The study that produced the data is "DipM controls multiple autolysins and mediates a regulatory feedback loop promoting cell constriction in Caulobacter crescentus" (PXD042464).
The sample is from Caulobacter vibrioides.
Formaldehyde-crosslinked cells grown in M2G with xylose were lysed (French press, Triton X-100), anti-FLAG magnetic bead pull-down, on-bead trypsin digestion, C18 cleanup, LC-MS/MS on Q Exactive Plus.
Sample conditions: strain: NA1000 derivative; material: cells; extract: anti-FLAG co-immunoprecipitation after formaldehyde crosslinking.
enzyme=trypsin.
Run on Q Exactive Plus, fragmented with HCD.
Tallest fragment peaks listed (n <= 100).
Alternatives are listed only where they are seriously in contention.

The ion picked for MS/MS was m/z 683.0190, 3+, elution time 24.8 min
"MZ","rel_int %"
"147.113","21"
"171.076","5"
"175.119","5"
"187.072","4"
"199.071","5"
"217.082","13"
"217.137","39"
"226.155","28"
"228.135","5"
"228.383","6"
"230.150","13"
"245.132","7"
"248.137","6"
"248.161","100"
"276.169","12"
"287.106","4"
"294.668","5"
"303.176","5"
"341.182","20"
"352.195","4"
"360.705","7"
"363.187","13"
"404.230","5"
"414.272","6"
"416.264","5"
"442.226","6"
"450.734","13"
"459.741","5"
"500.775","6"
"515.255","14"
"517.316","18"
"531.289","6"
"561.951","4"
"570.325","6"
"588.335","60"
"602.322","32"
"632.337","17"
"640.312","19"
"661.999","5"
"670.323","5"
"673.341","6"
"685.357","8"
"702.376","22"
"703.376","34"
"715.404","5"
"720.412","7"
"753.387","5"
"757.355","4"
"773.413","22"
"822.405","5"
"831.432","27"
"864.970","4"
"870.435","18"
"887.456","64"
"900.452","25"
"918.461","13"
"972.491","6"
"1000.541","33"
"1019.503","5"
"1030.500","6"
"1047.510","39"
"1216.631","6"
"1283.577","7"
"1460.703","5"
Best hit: AGFKLDAQSEINANPKDTK
P(correct): 99%
Elemental formula: C88H143N25O31 | Precursor error: -1.5 ppm | Share of listed intensity explained: 78% | Source protein: Methyltransferase (CCNA_02340, A0A0H3CA74) | Protein positions: 214-232 | Organism: Caulobacter vibrioides | Neutral mass: 2046.035 Da | Residues whose order the peaks leave open: A1-K4, P15-K16
Peak identities: 248.161 is y2, 887.456 is y8, 588.335 is y5, 1047.510 is b10, 703.376 is b7, 1000.541 is y9, 226.155 is int PK, 831.432 is b8, 900.452 is b17²⁺, 773.413 is y7, 702.376 is y6, 147.113 is y1, 341.182 is int PKD, 517.316 is b5, 870.435 is y8-NH3, 632.337 is b6, 515.255 is b10-H2O²⁺, 217.082 is int SE, 918.461 is b9, 230.150 is y2-H2O, 363.187 is y3, 450.734 is b9-H2O²⁺, 276.169 is int FK, 685.357 is b7-H2O, 248.137 is a3, 1030.500 is b10-NH3, 500.775 is y9²⁺, 442.226 is int PKDT, 1216.631 is y11, 570.325 is y5-H2O, 673.341 is b13²⁺, 459.741 is b9²⁺, 228.135 is int IN, 404.230 is b4, 294.668 is y5²⁺, 822.405 is y15²⁺, 199.071 is int SE-H2O, 187.072 is int DA, 352.195 is b7²⁺, 757.355 is y14-NH3²⁺